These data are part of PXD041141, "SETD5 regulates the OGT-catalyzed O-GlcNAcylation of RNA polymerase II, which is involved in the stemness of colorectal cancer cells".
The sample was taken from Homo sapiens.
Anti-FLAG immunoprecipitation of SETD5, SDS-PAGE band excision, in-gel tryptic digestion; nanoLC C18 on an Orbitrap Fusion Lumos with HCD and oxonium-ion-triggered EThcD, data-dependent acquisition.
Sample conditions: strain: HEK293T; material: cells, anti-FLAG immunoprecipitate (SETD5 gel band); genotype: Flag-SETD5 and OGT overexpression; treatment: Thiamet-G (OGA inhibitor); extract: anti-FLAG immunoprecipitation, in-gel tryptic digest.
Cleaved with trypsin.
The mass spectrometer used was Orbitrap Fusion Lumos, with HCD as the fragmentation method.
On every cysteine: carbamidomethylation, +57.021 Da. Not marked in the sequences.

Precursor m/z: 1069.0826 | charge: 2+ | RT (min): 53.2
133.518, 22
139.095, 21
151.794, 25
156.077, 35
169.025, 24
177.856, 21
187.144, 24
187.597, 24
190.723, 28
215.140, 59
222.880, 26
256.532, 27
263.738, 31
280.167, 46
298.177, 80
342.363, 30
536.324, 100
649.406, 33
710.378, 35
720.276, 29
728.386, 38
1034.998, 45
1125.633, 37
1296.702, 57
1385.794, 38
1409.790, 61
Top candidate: ITTDPTVLATTLNM[+15.9949]LPGLIH
Reliability: 90%
PTMs: oxidation on M14; Chemical formula: C95H161N23O30S; Monoisotopic mass: 2136.1500 Da; Error: +0.3 ppm; Share of listed intensity explained: 53%; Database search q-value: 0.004; Observed mass: 2136.151 Da; Termini: one end was not made by the enzyme; Order taken from the database: I1-T2, T3-V7, A9-M14, P16-I19
Peak assignments: y1 156.077, a2 187.144, b2 215.140, b3-H2O 298.177, y5 536.324, y6 649.406, b7-H2O 710.378, b7 728.386, y12 1296.702, y13 1409.790